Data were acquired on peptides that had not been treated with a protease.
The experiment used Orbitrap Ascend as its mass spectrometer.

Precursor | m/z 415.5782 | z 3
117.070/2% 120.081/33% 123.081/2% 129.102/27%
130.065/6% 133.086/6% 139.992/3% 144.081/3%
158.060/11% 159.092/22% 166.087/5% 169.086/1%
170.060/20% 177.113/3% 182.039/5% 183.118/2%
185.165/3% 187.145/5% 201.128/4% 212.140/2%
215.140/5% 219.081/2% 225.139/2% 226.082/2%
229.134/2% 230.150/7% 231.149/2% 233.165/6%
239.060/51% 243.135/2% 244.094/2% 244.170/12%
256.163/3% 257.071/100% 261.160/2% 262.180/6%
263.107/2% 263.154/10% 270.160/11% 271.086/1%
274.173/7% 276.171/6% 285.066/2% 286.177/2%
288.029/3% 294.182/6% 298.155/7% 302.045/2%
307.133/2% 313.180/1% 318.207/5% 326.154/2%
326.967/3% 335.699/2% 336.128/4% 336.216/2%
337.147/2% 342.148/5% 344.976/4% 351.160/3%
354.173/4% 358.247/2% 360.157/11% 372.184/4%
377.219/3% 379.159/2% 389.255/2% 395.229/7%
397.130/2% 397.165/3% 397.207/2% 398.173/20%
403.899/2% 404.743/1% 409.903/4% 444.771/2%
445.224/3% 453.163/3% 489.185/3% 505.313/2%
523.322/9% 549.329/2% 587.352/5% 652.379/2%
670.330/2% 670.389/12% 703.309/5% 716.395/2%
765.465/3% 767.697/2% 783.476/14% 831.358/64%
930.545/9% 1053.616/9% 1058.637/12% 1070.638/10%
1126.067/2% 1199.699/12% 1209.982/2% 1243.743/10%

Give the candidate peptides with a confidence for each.
- WKFLFKTKF: very high

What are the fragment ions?
mz,ion
166.087,y1
294.182,y2
395.229,y3
523.322,y4
670.389,y5
335.699,y5++
783.476,y6
930.545,y7
1058.637,y8
276.171,y2-H2O
377.219,y3-H2O
505.313,y4-H2O
652.379,y5-H2O
765.465,y6-H2O
298.155,b2-NH3
445.224,b3-NH3
409.903,precursor-NH3+++
358.247,KTK internal
389.255,KFL internal
120.081,immonium F
159.092,immonium W

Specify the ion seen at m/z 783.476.
The peak at m/z 783.476 comes from y6, that is, the last 6 residues (LFKTKF), charge 1+.

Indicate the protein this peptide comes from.
Nitric oxide synthase, inducible (NOS2, P35228), residues 5 to 13.

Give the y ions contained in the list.
y1, y2, y3, y4, y5, y6, y7 and y8.

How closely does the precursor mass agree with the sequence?
+0.8 ppm, based on a calculated m/z of 415.5779.